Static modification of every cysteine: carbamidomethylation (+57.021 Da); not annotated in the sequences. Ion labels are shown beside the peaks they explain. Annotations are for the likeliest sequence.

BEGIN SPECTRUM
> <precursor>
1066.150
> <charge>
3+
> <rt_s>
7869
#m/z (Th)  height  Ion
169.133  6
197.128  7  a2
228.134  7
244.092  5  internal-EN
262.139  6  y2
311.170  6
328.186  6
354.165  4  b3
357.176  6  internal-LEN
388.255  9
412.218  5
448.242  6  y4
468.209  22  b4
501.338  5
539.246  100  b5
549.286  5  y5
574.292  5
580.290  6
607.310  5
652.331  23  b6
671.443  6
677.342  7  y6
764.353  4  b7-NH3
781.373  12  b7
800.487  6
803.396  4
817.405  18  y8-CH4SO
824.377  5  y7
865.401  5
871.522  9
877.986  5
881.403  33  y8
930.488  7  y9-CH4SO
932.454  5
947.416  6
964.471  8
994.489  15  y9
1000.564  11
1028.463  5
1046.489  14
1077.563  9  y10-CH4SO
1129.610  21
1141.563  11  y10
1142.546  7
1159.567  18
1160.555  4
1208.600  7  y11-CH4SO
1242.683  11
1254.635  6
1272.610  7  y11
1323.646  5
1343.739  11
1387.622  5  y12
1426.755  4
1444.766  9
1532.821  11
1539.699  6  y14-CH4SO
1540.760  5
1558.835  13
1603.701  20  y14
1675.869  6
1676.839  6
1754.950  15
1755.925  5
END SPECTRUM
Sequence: [Gln->pyro-Glu]-QLENAIEIAGNAGDDVSEDMFIGM[Oxidation]QTSVDK 99%
Modified residues: cyclisation to pyroglutamate on the N-terminus and oxidation on M24 | Elemental formula: C133H210N34O53S2 | Calculated monoisotopic mass: 3195.4224 Da | Explained intensity: 54% | Cleavages seen: 16 of 29 | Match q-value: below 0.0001 | Source protein: DNA starvation/stationary phase protection protein (dps, W8TUK8) | Measured neutral mass: 3195.428 Da | Residues the ladder does not order: Q1-E3, I8-V16, S17-E18, S27-V28, D29-K30

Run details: The sample comes from Staphylococcus aureus. Peptides were produced with trypsin as the protease. Spectra were acquired on Orbitrap Fusion Lumos.